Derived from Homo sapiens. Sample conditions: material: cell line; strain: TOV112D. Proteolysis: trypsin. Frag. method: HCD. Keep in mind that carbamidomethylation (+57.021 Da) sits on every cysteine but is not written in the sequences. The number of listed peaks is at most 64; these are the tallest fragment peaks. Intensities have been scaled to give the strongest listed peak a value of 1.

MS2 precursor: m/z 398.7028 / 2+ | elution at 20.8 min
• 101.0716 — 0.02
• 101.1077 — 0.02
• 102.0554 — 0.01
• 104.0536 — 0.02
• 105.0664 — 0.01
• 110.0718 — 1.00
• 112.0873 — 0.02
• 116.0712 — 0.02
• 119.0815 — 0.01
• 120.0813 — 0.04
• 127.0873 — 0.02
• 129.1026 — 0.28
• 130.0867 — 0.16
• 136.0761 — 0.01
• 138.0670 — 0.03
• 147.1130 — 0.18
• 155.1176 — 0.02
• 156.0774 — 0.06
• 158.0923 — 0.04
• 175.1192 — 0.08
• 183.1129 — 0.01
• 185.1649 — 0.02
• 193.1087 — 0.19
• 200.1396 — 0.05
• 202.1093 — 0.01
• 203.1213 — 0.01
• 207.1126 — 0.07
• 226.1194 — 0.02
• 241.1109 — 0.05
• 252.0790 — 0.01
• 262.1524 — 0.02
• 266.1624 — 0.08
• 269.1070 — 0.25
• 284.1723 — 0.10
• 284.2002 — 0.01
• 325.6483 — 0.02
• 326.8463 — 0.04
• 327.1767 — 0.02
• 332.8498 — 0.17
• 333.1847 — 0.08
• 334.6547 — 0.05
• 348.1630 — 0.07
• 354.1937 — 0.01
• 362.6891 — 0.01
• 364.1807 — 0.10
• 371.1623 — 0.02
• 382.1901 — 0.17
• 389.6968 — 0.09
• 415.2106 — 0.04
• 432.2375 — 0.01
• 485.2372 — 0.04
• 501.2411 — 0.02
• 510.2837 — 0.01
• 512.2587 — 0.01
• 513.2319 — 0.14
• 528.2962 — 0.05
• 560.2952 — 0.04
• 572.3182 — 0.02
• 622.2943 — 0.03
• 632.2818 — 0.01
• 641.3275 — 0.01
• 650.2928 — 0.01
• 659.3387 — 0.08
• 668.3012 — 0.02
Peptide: HMIMHK
Assignment confidence: secure, 98%
PTMs: none
Molecular formula: C34H57N11O7S2
Explained intensity: 68%
Bond coverage: 5 of 5
Organism: Homo sapiens
Observed mass: 795.391 Da
Stretches of unproven order: none
Fragment annotation:
110.0718 imm. H
129.1026 y1-18
269.1070 b2
147.1130 y1
382.1901 b3
130.0867 y1-17
513.2319 b4
284.1723 y2
364.1807 b3-18
389.6968 p-18(2+)
659.3387 y5
266.1624 y2-18
528.2962 y4
241.1109 a2
485.2372 a4
415.2106 y3
622.2943 a5
325.6483 b5(2+)
101.1077 imm. K
104.0536 imm. M
650.2928 b5
632.2818 b5-18
510.2837 y4-18
354.1937 a3